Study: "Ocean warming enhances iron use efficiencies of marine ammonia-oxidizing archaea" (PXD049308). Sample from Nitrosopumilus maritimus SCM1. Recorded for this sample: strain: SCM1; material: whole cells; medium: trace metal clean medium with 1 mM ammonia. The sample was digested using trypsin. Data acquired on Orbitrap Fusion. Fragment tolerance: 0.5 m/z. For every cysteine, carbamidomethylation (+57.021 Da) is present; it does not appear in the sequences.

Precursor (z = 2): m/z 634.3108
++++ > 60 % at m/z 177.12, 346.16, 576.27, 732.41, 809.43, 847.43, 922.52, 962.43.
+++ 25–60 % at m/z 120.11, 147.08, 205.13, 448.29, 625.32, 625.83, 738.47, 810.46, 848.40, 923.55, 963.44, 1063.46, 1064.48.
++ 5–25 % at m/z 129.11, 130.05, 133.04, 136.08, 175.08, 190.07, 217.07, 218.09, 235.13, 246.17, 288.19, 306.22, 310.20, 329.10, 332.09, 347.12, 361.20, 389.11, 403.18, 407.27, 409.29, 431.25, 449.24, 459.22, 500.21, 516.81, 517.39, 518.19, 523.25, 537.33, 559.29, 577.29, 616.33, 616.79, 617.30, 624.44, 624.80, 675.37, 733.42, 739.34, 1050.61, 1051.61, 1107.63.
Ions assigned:
147.08	y1+
246.17	y2+
409.29	y3+
537.33	y4+
624.44	y5+
738.47	y6+
809.43	y7+
922.52	y8+
1050.61	y9+
1107.63	y10+
218.09	b2+
346.16	b3+
459.22	b4+
129.11	y1-H2O+
329.10	b3-NH3+
133.04	a1+
190.07	a2+
431.25	a4+
616.33	a6+
625.32	prec-H2O++
136.08	immonium Y
810.46	y7+ isotope
923.55	y8+ isotope
Ranking:
#1 CGQLANSQYVK 0.99
Modified residues: only the fixed ones
Elemental formula: C53H86N16O18S
Calculated mass: 1266.6027 Da
Mass error: +3.4 ppm
Explained intensity: 38%
Bond coverage: 10 of 10
Protein match: Transcriptional regulator protein-like protein (Nmar_1014, A9A3H8)
Residues: 111-121
Protein's organism: Nitrosopumilus maritimus
Measured neutral mass: 1266.607 Da